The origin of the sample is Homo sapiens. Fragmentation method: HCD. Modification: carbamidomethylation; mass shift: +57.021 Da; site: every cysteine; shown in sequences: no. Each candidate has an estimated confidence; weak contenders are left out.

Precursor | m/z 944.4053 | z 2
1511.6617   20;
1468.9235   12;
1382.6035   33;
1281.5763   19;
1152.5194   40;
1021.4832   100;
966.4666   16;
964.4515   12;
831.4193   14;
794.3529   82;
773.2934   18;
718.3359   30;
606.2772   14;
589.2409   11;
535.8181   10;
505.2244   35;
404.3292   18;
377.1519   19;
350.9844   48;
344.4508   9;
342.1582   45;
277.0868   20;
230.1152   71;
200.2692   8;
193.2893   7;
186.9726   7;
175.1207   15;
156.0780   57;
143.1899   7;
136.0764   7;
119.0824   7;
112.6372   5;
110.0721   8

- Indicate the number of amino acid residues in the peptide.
  The peptide has 16 residues.

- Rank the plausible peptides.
  1. TQM[Oxidation]ETEMGGISTTYWH, 99%

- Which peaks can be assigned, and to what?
  - 110.0721: imm(H)
- 136.0764: imm(Y)
- 156.0780: y1
- 230.1152: b2
- 277.0868: internal M[Oxidation]E
- 342.1582: y2
- 377.1519: b3
- 505.2244: y3
- 589.2409: b5-H2O
- 606.2772: y4
- 794.3529: y6
- 964.4515: y8
- 1021.4832: y9
- 1152.5194: y10
- 1281.5763: y11
- 1382.6035: y12
- 1511.6617: y13

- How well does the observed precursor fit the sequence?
  The computed m/z is 944.3980; the error is therefore +7.7 ppm.

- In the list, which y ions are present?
  y1, y2, y3, y4, y6, y8, y9, y10, y11, y12 and y13.

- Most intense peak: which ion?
  It is y9 at m/z 1021.4832: the last 9 residues (GGISTTYWH), charge 1+.

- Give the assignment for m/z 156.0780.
  Peak at m/z 156.0780, assigned y1: the last residue (H), charge 1+.